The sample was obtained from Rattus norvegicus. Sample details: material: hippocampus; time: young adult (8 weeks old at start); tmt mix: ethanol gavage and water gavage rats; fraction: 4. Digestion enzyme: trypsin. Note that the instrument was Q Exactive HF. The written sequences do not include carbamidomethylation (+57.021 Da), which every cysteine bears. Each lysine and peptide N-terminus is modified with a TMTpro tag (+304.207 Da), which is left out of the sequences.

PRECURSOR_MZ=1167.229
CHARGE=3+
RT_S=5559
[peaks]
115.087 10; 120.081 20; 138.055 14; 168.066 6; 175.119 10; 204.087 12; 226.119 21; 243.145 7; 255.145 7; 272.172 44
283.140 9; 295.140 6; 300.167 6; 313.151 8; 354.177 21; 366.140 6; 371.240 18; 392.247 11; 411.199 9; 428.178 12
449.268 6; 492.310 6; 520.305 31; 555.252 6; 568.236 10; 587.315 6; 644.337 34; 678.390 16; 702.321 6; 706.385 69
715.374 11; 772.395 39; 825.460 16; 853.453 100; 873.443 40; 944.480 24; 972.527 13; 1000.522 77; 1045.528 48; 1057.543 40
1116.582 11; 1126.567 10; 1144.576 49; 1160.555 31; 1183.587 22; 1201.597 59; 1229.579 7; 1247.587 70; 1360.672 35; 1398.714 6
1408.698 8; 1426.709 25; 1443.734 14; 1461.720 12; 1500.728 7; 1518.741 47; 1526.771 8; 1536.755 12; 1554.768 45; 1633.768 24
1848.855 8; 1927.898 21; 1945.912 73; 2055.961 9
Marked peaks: 175.119 (y1) | 272.172 (y2) | 371.240 (y3) | 587.315 (y5) | 644.337 (y6) | 715.374 (y7) | 772.395 (y8) | 873.443 (y9) | 944.480 (y10) | 1045.528 (y11) | 1160.555 (y12) | 1247.587 (y13) | 1360.672 (y14) | 1461.720 (y15) | 1518.741 (y16) | 1633.768 (y17) | 1848.855 (y19) | 1945.912 (y20) | 392.247 (b1) | 449.268 (b2) | 520.305 (b3) | 706.385 (b4) | 853.453 (b5) | 1000.522 (b6) | 1057.543 (b7) | 1144.576 (b8) | 1201.597 (b9) | 1426.709 (b11) | 1554.768 (b12) | 255.145 (y2-17) | 1229.579 (y13-18) | 1500.728 (y16-18) | 1927.898 (y20-18) | 2055.961 (y21-18) | 1126.567 (b8-18) | 1183.587 (b9-18) | 1408.698 (b11-18) | 1536.755 (b12-18) | 492.310 (a3) | 678.390 (a4) | 825.460 (a5) | 972.527 (a6) | 1116.582 (a8) | 1398.714 (a11) | 1526.771 (a12) | 226.119 (internal PQ) | 283.140 (internal GPQ) | 295.140 (internal QPS-18) | 313.151 (internal QPS) | 354.177 (internal PQQ) | 411.199 (internal GPQQ) | 428.178 (internal PSQD) | 120.081 (imm(F))
Match: SGAWFFGSGPQQPSQDGTLSDTATGAGSEVPR
Estimated confidence: 99%
Formula: C145[13C]7H228N40[15N]2O53
Monoisotopic mass: 3498.6612 Da
Share of listed intensity explained: 93%
Bond coverage: 28 of 31
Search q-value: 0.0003
From protein: Regulating synaptic membrane exocytosis protein 1 (Rims1, Q9JIR4)
Species: Rattus norvegicus
Observed mass: 3498.665 Da